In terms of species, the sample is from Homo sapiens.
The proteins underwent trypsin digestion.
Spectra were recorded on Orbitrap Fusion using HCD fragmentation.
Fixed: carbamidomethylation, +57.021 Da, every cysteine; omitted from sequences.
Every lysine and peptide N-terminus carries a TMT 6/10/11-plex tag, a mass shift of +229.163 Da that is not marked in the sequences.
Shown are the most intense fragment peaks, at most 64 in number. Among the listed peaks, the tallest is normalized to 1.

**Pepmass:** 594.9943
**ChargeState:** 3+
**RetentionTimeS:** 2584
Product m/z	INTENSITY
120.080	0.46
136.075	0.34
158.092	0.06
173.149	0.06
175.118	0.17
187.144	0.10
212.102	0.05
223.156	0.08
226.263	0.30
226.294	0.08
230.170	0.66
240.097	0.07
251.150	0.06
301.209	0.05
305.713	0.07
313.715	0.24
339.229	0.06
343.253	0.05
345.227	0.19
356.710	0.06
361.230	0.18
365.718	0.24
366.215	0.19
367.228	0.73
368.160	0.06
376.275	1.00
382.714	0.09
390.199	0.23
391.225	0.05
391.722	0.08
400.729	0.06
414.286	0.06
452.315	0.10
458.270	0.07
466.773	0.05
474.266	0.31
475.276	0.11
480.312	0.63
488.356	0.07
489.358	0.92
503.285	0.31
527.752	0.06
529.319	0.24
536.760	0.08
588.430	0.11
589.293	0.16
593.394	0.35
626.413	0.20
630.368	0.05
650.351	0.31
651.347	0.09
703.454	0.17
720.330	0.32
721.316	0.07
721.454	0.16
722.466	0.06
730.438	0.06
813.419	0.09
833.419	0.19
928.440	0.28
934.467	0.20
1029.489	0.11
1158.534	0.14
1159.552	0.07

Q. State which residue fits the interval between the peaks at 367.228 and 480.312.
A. Peak-to-peak difference 113.084; matches leucine or isoleucine (L/I), residue mass 113.084.

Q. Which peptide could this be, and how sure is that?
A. {"HILQQTLMDEGLR": "99%"}

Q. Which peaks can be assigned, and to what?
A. 175.118 -> y1, 345.227 -> y3, 474.266 -> y4, 589.293 -> y5, 720.330 -> y6, 833.419 -> y7, 934.467 -> y8, 367.228 -> b1, 480.312 -> b2, 593.394 -> b3, 721.454 -> b4, 361.230 -> b4++, 158.092 -> y1-NH3, 339.229 -> a1, 452.315 -> a2, 230.170 -> tag ion

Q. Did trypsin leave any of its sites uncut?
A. There are none.